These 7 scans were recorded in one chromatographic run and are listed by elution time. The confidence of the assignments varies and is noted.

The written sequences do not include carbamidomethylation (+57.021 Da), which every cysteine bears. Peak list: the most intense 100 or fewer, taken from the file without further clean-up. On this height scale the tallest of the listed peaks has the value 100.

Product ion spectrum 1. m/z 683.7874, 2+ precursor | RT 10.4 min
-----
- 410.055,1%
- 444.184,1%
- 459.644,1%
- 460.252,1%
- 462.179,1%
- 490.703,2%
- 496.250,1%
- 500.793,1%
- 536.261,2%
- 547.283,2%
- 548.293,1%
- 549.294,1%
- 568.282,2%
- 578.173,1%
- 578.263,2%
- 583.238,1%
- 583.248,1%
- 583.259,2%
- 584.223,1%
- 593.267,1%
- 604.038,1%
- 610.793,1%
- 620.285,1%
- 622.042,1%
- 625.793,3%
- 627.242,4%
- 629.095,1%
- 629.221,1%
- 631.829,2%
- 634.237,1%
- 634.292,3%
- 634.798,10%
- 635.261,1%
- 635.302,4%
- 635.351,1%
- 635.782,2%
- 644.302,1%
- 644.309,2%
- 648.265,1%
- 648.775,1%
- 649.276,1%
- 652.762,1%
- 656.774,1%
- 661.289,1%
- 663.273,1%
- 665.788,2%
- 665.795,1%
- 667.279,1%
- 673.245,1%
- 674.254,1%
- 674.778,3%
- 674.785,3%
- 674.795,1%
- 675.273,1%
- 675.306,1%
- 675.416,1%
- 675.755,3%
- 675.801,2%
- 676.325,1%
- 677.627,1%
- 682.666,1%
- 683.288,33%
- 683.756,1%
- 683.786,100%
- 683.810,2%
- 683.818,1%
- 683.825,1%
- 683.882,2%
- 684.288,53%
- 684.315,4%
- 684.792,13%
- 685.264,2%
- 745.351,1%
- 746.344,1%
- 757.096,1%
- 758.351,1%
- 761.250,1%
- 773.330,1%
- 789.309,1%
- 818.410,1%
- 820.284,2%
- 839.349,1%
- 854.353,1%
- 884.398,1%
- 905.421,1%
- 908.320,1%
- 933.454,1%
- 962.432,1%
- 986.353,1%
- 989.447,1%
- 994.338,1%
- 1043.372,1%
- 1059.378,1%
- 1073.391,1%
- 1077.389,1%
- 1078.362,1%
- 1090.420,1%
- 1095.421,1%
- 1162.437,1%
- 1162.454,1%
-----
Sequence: LSGEHS(ph)ESSTPR (strong, 95%)
Calculated mass: 1365.5562 Da; Taxon: Homo sapiens; Stretches of unproven order: S2-E4, H5-S6, T10-R12
Annotated peaks:
mz,ion
460.25,y4
490.70,y8^2+
547.28,y5
578.26,y11-H3PO4^2+
593.27,b6-H3PO4
627.24,y11^2+
634.80,parent-H3PO4^2+
635.30,parent-H3PO4^2+ iso1
674.78,parent-H2O^2+
676.33,y6
683.79,parent^2+
745.35,y7-H3PO4
820.28,b7
994.34,b9
1077.39,b10-H2O

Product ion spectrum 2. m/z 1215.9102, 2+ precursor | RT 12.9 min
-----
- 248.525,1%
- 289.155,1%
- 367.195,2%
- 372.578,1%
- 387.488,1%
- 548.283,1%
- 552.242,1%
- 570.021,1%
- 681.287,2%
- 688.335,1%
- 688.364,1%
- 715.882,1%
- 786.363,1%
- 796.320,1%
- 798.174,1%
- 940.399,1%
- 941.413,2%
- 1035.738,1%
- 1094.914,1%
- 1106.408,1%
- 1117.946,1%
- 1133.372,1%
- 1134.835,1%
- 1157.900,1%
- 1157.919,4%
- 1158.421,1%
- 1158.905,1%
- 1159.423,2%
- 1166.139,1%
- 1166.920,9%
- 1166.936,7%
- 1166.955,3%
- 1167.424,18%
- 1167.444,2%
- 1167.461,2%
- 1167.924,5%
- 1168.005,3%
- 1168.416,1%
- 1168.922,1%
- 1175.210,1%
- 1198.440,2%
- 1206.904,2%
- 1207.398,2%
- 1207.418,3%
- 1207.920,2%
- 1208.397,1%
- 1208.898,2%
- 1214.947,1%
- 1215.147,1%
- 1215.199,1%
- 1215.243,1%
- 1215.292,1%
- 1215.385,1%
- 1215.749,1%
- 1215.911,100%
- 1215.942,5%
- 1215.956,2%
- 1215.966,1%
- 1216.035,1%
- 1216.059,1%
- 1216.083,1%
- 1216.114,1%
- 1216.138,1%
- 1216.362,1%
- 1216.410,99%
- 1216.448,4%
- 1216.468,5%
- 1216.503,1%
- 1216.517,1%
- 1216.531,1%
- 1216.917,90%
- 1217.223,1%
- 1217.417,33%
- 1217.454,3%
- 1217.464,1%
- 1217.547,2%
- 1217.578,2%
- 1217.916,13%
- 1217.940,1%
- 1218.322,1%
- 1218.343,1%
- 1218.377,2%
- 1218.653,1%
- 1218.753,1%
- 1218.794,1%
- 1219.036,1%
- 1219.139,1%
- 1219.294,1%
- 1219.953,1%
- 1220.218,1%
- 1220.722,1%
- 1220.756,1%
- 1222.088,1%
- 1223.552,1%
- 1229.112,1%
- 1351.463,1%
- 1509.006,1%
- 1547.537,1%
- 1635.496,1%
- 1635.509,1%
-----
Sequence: HLDGEEDGSS(ph)DQS(ph)QAS(ph)GTTGGR (very weak, 20%) or HLDGEEDGS(ph)S(ph)DQSQAS(ph)GTTGGR (very weak, 10%)
Localization is not certain.
Annotated peaks, taking the likeliest candidate:
mz,ion
548.28,y6
552.24,b5
681.29,b6
688.34,y8-H3PO4
796.32,b7
1166.92,parent-H3PO4^2+
1167.42,parent-H3PO4^2+ iso1
1167.92,parent-H3PO4^2+ iso2
1168.42,parent-H3PO4^2+ iso3
1206.90,parent-H2O^2+
1207.40,parent-H2O^2+ iso1
1207.42,parent-NH3^2+
1207.92,parent-NH3^2+ iso1
1215.91,parent^2+
1547.54,b14-H3PO4
1635.51,y15

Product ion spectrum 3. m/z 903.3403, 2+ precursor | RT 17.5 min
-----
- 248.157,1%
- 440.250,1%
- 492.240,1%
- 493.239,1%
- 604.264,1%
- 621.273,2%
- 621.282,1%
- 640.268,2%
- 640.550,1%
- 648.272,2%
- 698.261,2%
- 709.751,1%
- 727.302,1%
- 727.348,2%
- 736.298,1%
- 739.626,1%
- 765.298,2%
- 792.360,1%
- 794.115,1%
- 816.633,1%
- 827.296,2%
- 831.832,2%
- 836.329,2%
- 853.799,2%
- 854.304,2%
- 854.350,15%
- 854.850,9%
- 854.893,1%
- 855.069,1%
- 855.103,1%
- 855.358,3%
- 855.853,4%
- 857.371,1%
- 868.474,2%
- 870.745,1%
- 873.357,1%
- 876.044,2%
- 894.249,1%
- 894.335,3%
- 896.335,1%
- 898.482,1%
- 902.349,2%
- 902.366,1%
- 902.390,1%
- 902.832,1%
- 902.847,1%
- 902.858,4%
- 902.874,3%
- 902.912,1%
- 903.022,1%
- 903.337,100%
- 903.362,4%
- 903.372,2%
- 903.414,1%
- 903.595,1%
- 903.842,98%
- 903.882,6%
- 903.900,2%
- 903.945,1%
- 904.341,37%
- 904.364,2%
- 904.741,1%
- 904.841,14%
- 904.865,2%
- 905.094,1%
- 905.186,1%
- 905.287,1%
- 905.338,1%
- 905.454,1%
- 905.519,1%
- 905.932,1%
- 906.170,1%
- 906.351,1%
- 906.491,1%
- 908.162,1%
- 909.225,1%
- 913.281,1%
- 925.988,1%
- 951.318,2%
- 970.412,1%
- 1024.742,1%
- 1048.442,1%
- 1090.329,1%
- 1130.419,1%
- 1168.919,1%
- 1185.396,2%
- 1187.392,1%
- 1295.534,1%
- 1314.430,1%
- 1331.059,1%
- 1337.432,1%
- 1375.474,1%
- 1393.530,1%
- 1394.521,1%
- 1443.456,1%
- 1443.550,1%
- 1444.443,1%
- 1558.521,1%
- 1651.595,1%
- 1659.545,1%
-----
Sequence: PGEEPS(ph)EYTDEEDTK (moderate, 75%) or PGEEPSEYT(ph)DEEDTK (very weak, 10%) or PGEEPSEY(ph)TDEEDTK (very weak, 10%)
Localization is not certain.
Taxon: Homo sapiens
Annotated peaks, taking the likeliest candidate:
mz,ion
248.16,y2
492.24,y4
621.27,y5
648.27,y11-H3PO4^2+
736.30,y6
854.35,parent-H3PO4^2+
854.85,parent-H3PO4^2+ iso1
894.34,parent-H2O^2+
903.34,parent^2+
951.32,b8-H2O
1185.40,b10
1295.53,y11-H3PO4
1314.43,b11
1375.47,y11-H2O
1393.53,y11
1443.46,b12
1558.52,b13
1651.60,y13
1659.55,b14

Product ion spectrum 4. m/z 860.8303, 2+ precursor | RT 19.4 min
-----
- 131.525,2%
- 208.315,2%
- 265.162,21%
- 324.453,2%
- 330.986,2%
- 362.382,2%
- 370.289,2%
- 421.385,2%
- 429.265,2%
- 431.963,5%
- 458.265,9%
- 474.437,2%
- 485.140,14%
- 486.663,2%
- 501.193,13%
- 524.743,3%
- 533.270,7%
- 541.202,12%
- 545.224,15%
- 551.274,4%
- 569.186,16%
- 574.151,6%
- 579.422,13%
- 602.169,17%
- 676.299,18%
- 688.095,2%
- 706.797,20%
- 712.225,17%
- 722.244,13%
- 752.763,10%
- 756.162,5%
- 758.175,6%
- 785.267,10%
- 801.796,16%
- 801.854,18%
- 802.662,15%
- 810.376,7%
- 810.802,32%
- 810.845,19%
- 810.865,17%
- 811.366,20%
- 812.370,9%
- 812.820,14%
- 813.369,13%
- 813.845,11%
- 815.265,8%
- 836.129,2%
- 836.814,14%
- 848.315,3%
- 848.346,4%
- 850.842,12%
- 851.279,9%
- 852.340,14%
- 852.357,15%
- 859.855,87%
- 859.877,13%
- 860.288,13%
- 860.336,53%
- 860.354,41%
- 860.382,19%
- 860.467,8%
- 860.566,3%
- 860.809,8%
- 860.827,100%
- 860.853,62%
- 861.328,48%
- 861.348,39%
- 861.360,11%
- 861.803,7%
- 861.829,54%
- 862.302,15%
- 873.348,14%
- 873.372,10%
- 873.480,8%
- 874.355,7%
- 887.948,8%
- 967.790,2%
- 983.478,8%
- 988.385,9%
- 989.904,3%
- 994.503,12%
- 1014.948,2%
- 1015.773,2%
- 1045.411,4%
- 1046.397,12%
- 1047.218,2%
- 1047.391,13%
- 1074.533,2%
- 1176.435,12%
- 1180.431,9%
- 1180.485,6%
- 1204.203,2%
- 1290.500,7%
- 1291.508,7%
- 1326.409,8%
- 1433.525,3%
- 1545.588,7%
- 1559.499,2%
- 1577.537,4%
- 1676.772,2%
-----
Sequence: GGGGAMNMGDPY(ph)GSGGQK (strong, 85%)
Calculated mass: 1719.6382 Da; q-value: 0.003; Taxon: Homo sapiens; Stretches of unproven order: G1-M6, P11-Y12, G13-K18
Annotated peaks:
mz,ion
533.27,y6
545.22,b7
848.32,b10
873.35,y8
874.36,y8 iso1
988.39,y9
1045.41,y10
1176.44,y11
1290.50,y12
1291.51,y12 iso1

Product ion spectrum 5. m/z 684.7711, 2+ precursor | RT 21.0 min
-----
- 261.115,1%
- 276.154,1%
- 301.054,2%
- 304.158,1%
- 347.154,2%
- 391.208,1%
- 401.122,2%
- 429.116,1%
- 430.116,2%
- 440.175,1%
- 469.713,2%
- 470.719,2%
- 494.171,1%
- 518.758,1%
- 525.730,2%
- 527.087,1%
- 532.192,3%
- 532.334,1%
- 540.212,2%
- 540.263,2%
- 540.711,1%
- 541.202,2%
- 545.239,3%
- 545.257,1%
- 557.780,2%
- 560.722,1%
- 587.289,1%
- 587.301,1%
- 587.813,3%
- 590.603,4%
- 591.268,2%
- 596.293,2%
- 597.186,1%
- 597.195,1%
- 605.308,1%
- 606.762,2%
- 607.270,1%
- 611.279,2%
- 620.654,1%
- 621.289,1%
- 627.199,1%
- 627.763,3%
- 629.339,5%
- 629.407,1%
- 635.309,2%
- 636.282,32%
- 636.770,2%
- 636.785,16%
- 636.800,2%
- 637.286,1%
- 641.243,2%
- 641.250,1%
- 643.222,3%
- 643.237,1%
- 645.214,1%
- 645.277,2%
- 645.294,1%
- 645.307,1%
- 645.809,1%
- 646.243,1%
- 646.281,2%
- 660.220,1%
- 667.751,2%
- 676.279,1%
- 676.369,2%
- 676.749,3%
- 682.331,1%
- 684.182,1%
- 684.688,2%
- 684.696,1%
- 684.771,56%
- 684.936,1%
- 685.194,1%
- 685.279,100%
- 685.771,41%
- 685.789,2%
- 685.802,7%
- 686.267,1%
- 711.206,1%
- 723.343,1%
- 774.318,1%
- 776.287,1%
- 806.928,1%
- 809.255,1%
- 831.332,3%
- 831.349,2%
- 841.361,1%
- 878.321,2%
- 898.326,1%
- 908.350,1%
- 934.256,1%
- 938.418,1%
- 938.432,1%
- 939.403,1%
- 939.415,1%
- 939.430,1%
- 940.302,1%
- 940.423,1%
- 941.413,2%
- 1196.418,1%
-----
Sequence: unidentified

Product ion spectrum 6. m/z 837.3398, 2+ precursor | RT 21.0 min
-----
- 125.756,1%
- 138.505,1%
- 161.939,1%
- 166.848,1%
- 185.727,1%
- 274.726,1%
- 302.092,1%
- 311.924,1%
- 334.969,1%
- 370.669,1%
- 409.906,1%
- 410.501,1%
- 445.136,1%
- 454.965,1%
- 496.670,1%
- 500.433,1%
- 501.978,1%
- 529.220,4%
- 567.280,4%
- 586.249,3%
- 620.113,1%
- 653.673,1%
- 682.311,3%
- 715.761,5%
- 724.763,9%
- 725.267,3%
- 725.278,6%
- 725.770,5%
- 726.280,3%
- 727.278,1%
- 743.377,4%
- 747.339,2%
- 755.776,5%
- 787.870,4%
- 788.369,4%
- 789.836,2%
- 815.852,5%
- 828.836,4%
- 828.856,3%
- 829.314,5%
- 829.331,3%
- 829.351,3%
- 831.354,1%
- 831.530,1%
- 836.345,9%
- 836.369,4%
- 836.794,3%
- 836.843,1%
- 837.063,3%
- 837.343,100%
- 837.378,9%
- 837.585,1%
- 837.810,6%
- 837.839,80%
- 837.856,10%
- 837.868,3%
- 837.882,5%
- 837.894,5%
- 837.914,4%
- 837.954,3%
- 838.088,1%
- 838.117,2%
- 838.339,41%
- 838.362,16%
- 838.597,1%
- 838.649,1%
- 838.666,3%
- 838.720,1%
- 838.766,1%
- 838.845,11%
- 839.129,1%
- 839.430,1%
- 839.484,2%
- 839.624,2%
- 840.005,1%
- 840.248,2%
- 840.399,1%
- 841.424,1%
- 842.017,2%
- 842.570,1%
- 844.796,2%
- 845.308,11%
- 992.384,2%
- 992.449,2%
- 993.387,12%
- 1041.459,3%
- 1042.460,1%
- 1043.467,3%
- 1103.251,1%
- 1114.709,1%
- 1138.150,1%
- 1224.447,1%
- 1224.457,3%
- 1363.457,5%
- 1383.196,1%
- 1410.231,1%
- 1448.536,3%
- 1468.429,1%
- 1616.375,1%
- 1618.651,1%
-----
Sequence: PKPEDDFPDNY(ph)EK (weak, 50%)
Annotated peaks:
mz,ion
567.28,b5
682.31,b6
715.76,y11-H2O^2+
724.76,y11^2+
725.27,y11^2+ iso1
725.77,y11^2+ iso2
755.78,b12-NH3^2+
828.84,parent-NH3^2+
829.33,parent-NH3^2+ iso1
837.34,parent^2+
845.31,y6
992.38,y7
1041.46,b9
1042.46,b9 iso1
1448.54,y11

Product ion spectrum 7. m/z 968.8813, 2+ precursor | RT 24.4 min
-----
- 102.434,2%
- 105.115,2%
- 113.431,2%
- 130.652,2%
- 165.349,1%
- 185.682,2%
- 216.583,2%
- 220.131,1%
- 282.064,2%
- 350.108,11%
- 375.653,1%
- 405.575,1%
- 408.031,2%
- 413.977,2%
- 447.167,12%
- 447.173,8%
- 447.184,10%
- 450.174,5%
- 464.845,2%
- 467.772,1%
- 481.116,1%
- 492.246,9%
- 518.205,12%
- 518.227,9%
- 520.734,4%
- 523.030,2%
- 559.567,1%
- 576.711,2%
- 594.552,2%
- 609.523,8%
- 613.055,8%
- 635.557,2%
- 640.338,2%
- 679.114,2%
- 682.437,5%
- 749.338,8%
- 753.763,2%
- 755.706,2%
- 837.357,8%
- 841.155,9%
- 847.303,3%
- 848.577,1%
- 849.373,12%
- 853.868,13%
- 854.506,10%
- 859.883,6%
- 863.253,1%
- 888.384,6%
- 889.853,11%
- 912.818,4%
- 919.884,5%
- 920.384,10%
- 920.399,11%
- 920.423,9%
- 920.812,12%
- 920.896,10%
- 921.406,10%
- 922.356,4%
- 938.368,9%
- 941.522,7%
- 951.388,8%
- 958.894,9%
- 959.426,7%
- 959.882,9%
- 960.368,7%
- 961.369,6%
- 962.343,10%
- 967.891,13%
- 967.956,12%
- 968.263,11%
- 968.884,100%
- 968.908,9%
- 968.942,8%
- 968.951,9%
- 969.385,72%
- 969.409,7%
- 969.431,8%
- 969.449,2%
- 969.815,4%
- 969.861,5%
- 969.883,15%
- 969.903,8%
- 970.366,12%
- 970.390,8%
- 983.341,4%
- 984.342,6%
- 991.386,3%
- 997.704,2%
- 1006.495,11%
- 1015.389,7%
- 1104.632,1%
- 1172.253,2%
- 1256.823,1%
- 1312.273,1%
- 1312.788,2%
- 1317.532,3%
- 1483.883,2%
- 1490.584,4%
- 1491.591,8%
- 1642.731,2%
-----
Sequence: S(ph)PEASHTGPAFQEAPCGN (weak, 40%)
Annotated peaks:
mz,ion
350.11,y3
447.17,y4
518.21,y5
847.30,b8
853.87,b17-H3PO4^2+
919.88,parent-H3PO4^2+
920.38,parent-H3PO4^2+ iso1
922.36,y8
959.88,parent-H2O^2+
960.37,parent-NH3^2+
968.88,parent^2+
1015.39,b10
1490.58,b14

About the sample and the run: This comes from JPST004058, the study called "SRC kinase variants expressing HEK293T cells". Derived from Homo sapiens. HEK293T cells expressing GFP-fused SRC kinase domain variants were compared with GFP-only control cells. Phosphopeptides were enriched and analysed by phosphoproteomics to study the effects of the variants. Sample details: strain: HEK293T; material: cell lysate; extract: TiO2 phosphopeptide enrichment. The peptides come from proteins digested with trypsin.